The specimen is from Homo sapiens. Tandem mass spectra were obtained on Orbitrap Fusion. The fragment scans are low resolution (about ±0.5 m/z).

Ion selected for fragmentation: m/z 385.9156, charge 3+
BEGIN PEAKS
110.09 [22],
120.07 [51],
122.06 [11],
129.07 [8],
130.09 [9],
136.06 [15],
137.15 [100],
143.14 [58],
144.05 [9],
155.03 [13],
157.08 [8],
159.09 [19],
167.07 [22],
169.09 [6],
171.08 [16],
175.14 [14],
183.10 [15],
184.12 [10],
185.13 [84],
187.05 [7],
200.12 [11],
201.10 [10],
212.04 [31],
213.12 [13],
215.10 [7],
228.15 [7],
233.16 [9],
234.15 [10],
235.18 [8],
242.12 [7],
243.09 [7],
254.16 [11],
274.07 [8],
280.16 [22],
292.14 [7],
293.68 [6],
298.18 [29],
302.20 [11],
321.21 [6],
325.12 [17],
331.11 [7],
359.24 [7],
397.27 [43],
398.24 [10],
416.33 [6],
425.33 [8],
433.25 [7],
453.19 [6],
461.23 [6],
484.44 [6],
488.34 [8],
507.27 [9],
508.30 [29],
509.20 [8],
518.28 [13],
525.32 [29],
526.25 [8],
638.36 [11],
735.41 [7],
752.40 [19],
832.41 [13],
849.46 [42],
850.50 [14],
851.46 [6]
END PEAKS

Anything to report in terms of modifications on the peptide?
Yes: a heavy SILAC label on K3 and a heavy SILAC label on R10.

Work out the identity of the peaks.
{"143.14": "a2", "167.07": "y1-H2O", "171.08": "b2", "185.13": "y1", "280.16": "y2-H2O", "298.18": "y2", "397.27": "y3", "398.24": "y3 M+1", "425.33": "y7 2+", "507.27": "y4-H2O", "508.30": "y4-NH3", "509.20": "y4-NH3 M+1", "518.28": "b5", "525.32": "y4", "526.25": "y4 M+1", "638.36": "y5", "735.41": "y6-NH3", "752.40": "y6", "832.41": "y7-NH3", "849.46": "y7", "850.50": "y7 M+1"}

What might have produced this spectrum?
  AVK(+8)PNLQVLR(+10)	99%

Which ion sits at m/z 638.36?
m/z 638.36 represents y5, namely the last 5 residues (LQVLR), charge 1+.

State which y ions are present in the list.
y1, y2, y3, y4, y5, y6 and y7.